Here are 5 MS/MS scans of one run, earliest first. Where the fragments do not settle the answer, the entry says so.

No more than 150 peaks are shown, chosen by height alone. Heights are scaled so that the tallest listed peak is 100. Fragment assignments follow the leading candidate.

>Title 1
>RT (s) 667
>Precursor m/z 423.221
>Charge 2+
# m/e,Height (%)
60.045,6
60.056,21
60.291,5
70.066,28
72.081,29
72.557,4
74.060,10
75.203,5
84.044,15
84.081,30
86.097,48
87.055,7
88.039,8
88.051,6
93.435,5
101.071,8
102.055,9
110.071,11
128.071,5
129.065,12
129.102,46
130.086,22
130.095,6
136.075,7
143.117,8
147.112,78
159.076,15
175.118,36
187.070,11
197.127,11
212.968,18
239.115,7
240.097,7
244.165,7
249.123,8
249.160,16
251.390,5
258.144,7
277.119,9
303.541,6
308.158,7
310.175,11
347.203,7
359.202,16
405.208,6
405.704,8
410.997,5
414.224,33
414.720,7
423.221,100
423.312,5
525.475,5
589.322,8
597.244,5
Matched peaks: -
Peptide call: no peptide assigned

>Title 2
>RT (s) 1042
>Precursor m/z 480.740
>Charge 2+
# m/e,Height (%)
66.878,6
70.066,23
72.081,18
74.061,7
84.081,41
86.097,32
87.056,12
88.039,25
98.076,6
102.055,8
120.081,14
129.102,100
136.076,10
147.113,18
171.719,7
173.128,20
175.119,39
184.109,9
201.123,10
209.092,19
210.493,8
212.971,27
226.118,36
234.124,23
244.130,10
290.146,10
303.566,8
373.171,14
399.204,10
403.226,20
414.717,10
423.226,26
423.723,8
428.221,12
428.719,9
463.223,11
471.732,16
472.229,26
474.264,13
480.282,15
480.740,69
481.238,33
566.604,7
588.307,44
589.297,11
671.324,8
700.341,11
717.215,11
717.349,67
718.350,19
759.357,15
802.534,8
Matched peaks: 175.119 = y1 | 290.146 = y2 | 589.297 = y5 | 717.349 = y6 | 423.226 = y7 2+ | 244.130 = b2 | 671.324 = b6 | 414.717 = y7-NH3 2+ | 226.118 = b2-H2O | 88.039 = a1 | 471.732 = prec-H2O 2+ | 472.229 = prec-NH3 2+ | 480.740 = prec 2+ | 72.081 = imm(V) | 84.081 = imm(K-NH3) | 102.055 = imm(E) | 481.238 = prec 2+ 13C | 718.350 = y6 13C
Peptide call: DKQEAVDR
Reliability: fair

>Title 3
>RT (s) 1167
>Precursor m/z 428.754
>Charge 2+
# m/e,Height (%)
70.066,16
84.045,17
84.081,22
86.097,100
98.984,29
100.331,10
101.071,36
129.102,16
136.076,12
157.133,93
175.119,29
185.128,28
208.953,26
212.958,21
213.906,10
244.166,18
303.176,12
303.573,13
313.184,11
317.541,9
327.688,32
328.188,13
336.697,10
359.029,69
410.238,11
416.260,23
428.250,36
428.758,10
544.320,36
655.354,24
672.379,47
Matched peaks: 175.119 = y1 | 303.176 = y2 | 416.260 = y3 | 544.320 = y4 | 672.379 = y5 | 336.697 = y5 2+ | 185.128 = b2 | 313.184 = b3 | 655.354 = y5-NH3 | 157.133 = a2 | 84.045 = imm(Q-NH3) | 86.097 = imm(L/I) | 101.071 = imm(Q)
Peptide call: ALQQLQR
Reliability: fair

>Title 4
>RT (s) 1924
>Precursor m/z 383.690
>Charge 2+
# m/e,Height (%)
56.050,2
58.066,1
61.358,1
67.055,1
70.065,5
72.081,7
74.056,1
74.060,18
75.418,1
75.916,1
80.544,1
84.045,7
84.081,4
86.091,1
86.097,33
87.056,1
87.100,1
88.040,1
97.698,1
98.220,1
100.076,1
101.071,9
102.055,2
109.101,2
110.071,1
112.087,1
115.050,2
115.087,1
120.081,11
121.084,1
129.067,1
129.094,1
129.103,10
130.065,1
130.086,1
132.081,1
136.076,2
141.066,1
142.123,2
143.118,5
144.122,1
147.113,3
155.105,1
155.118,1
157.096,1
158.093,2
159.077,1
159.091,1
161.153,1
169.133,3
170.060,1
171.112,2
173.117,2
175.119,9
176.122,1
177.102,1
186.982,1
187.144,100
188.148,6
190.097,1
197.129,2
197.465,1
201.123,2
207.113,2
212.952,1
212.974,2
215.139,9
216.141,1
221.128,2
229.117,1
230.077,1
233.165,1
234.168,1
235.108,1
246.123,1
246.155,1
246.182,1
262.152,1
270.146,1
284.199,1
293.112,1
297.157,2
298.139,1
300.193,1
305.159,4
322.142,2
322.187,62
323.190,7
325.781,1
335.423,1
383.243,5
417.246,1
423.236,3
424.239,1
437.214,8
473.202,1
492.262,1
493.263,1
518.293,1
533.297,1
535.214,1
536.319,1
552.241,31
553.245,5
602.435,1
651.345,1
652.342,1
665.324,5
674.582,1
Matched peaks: -
Peptide call: no confident match

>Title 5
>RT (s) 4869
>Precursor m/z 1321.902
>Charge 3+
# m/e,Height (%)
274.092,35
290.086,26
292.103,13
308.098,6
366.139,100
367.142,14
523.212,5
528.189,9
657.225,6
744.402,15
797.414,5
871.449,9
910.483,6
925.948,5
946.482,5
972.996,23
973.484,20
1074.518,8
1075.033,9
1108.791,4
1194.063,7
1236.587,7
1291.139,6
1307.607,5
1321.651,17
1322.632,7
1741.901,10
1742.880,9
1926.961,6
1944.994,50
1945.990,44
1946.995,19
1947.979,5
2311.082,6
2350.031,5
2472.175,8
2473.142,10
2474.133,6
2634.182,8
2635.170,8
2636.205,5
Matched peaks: -
Peptide call: no peptide assigned

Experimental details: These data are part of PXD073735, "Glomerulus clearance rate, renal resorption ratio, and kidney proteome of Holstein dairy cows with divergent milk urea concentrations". Organism: Bos taurus. For digestion, trypsin was used. Spectra from Q Exactive HF.